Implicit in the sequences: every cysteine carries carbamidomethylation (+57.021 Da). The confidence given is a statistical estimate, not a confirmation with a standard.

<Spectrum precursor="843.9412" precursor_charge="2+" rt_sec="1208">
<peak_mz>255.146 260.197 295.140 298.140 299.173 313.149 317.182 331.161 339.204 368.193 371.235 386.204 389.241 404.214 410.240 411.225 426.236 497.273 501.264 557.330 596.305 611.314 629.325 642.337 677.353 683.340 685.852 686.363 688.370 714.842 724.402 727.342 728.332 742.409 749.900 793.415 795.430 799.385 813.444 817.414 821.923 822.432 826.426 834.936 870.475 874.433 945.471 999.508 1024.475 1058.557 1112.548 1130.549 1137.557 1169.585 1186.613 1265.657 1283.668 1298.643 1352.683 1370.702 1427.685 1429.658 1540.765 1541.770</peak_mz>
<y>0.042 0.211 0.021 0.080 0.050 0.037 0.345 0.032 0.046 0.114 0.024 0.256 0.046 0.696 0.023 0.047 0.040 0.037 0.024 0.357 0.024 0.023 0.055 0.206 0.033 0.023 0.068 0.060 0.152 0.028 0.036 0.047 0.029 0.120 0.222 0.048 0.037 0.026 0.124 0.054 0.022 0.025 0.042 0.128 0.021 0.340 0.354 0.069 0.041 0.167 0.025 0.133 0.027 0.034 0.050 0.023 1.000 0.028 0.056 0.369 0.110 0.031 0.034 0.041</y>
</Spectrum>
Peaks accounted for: 260.197 [y2]; 389.241 [y3]; 557.330 [y5]; 688.370 [y6]; 817.414 [y7]; 874.433 [y8]; 945.471 [y9]; 1058.557 [y10]; 1186.613 [y11]; 1283.668 [y12]; 642.337 [y12++]; 1370.702 [y13]; 685.852 [y13++]; 749.900 [y14++]; 793.415 [y15++]; 317.182 [b3]; 404.214 [b4]; 501.264 [b5]; 629.325 [b6]; 742.409 [b7]; 813.444 [b8]; 870.475 [b9]; 999.508 [b10]; 1130.549 [b11]; 1298.643 [b13]; 1427.685 [b14]; 1540.765 [b15]; 1169.585 [y11-NH3]; 1265.657 [y12-H2O]; 1352.683 [y13-H2O]; 299.173 [b3-H2O]; 386.204 [b4-H2O]; 611.314 [b6-H2O]; 724.402 [b7-H2O]; 795.430 [b8-H2O]; 1112.548 [b11-H2O]; 834.936 [parent-H2O++]; 295.140 [int. SPQ-H2O]; 298.140 [int. PAE]; 313.149 [int. SPQ]; 339.204 [int. PQL]; 410.240 [int. PQLA]; 411.225 [int. PAEL]; 426.236 [int. SPQL]; 596.305 [int. PQLAGE]; 1541.770 [b15 isotope]
Match: TSKSPQLAGEMPAELK
Assignment confidence: 0.99
Modifications: none
Calculated mass: 1685.8658 Da
Precursor mass error: +1.2 ppm
Share of listed intensity explained: 90%
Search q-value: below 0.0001
Protein: Phosphoribosyl transferase domain protein (MXAN_1075, Q1DDD8)
Position in protein: 151-166
Protein's organism: Myxococcus xanthus
Neutral mass: 1685.868 Da
Stretches of unproven order: P12-A13

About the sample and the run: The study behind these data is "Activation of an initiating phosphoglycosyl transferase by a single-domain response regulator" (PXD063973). The sample was sourced from Myxococcus xanthus DK 1622. Sample details: strain: DK1622 background; material: cells. Digestion was done with trypsin. Spectra from Orbitrap Exploris 480, fragmentation method HCD.